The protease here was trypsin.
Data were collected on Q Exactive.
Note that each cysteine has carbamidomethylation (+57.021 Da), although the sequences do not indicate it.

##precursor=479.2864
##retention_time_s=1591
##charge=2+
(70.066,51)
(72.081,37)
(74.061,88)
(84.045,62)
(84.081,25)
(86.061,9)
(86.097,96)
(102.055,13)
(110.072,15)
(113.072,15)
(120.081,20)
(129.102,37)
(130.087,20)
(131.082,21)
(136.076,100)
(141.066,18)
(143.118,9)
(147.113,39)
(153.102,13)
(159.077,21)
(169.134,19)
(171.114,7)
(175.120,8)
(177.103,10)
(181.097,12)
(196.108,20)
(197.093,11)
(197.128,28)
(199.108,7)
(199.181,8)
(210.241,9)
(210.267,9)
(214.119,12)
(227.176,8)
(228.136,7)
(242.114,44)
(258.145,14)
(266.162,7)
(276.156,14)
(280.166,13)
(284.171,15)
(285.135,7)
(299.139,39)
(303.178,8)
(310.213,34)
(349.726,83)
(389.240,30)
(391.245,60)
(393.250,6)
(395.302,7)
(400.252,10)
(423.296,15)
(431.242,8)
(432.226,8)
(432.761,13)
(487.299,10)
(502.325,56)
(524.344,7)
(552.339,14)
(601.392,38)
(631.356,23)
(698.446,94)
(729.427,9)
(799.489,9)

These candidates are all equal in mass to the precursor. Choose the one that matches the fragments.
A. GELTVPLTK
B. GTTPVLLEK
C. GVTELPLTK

The answer is B. Series b and y, matched ions: 1 for A, 10 for B and 2 for C.

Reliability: 0.99
Fragment matches: 86.097 [immonium L/I], 698.446 [y6], 74.061 [immonium T], 349.726 [y6 2+], 84.045 [immonium E-H2O], 391.245 [y7-H2O 2+], 502.325 [y4], 70.066 [immonium P], 242.114 [b3-H2O], 147.113 [y1], 601.392 [y5], 129.102 [y1-H2O], 72.081 [immonium V], 310.213 [int(PVL)], 389.240 [y3], 197.128 [int(PV)], 84.081 [immonium K-NH3], 131.082 [a2], 159.077 [b2], 130.087 [y1-NH3], 169.134 [int(PV-CO)], 141.066 [b2-H2O], 423.296 [int(PVLL)], 258.145 [y2-H2O], 552.339 [int(PVLLE)], 276.156 [y2], 102.055 [immonium E], 181.097 [int(TP-H2O)], 400.252 [y7 2+], 799.489 [y7], 227.176 [int(LL)], 199.181 [int(LL-CO)], 171.114 [int(TP-CO)], 199.108 [int(TP)]